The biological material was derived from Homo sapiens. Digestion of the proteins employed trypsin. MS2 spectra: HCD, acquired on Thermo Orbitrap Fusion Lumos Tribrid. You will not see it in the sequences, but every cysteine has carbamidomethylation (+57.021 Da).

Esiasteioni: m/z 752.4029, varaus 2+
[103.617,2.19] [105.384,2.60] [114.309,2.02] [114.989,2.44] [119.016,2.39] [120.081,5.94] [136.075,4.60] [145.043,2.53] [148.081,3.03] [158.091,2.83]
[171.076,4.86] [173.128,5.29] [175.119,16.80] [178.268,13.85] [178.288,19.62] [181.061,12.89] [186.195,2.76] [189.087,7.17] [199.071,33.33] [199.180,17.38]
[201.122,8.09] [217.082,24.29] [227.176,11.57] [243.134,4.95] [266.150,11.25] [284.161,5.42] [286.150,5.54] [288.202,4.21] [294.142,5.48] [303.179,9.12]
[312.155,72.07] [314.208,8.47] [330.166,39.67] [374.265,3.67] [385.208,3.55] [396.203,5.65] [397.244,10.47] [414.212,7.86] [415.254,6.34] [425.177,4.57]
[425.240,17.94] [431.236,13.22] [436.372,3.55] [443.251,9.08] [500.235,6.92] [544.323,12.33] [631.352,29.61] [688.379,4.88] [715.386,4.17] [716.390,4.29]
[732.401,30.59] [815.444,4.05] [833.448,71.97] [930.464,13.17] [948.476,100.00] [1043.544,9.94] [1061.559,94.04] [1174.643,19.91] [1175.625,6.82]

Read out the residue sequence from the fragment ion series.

The neutral mass calculated from the precursor m/z 752.4029 and charge 2+ is 1502.791 Da.

From a start of water plus a proton (19.018), the y ions read from the C-terminal end:
y1 175.119: +156.101 = R
y2 303.179: +128.060 = Q
y3 431.236: +128.057 = Q
y4 544.323: +113.087 = L/I
y5 631.352: +87.029 = S
y6 732.401: +101.049 = T
y7 833.448: +101.047 = T
y8 948.476: +115.028 = D
y9 1061.559: +113.083 = L/I
y10 1174.643: +113.084 = L/I
From the end of the y ladder to the whole peptide (MH+): 329.16 = residues left unassigned

b series, reading in from the N-terminus, initial value a proton (1.007):
b2 217.082: +216.075 = a gap that may be D + T, or E + S (this step gives no order)
b3 330.166: +113.084 = L/I
b4 443.251: +113.085 = L/I

These steps get as far as [216.075 Da]LLLDTTSLQQR, leaving the gaps open. I and L are not distinguished.

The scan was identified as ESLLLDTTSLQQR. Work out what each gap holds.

Gap 216.075 -> ES (216.075)
The peptide's calculated mass is 1502.794 Da.

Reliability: 99%
Annotation:
175.12 → y(1)
303.18 → y(2)
431.24 → y(3)
544.32 → y(4)
631.35 → y(5)
732.40 → y(6)
833.45 → y(7)
948.48 → y(8)
1061.56 → y(9)
1174.64 → y(10)
217.08 → b(2)
330.17 → b(3)
443.25 → b(4)
158.09 → y(1)-17
286.15 → y(2)-17
414.21 → y(3)-17
815.44 → y(7)-18
930.46 → y(8)-18
1043.54 → y(9)-18
199.07 → b(2)-18
312.16 → b(3)-18
425.24 → b(4)-18
189.09 → a(2)
415.25 → a(4)
173.13 → int. SL-28
199.18 → int. LL-28
201.12 → int. SL
227.18 → int. LL
314.21 → int. SLL